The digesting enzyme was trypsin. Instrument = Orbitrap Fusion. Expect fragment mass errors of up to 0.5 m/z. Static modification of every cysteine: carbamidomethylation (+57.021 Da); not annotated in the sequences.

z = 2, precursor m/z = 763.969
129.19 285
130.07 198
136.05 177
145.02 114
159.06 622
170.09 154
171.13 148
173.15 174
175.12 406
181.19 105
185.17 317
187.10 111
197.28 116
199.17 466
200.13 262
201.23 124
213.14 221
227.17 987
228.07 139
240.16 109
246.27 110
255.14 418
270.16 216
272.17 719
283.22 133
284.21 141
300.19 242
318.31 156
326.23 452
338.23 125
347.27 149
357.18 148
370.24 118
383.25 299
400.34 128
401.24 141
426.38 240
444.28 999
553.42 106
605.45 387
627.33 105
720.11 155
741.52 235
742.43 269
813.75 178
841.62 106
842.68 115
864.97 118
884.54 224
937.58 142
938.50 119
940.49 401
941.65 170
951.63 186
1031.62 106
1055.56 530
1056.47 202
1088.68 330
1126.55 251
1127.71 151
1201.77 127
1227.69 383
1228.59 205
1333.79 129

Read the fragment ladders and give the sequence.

The uncharged mass of the precursor at m/z 763.969 (2+) is 1525.923 Da.

Beginning at water plus a proton (19.018), read the y ions from the C-terminus:
y2 246.27: +227.25 = tentatively A + R, or K/Q + V, or L/I + N, order unknown
y3 347.27: +101.00 = T
y4 444.28: +97.01 = P
y ion 742.43: +298.15 = a gap, not read here
y ion 884.54: +142.11 = a gap consistent with A + A
y ion 1031.62: +147.08 = F
y ion 1088.68: +57.06 = G
y ion 1201.77: +113.09 = L/I
Last y -> MH+ (whole peptide): 325.16 = a gap, not read here

Here is the b series, read from the N-terminus and starting from a proton (1.007):
b2 227.17: +226.16 = tentatively E + P, or L/I + L/I, order unknown
b3 326.23: +99.06 = V

These singly charged ions give only part of the sequence: <226.16>VLGF<142.11><298.15>PT<227.25>. I and L are not distinguished.

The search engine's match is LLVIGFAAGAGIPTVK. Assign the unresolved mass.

226.16 = LL (calculated 226.168)
142.11 = AA (calculated 142.074)
298.15 = GAGI (calculated 298.164)
227.25 = VK (calculated 227.163)
Its calculated mass is 1525.923 Da, and the precursor gives 1525.923.

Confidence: near certain
Ions assigned:
129.19  y1-H2O
199.17  a2
227.17  b2
246.27  y2
326.23  b3
347.27  y3
444.28  y4
742.43  y8
884.54  y10
1031.62  y11
1088.68  y12
1201.77  y13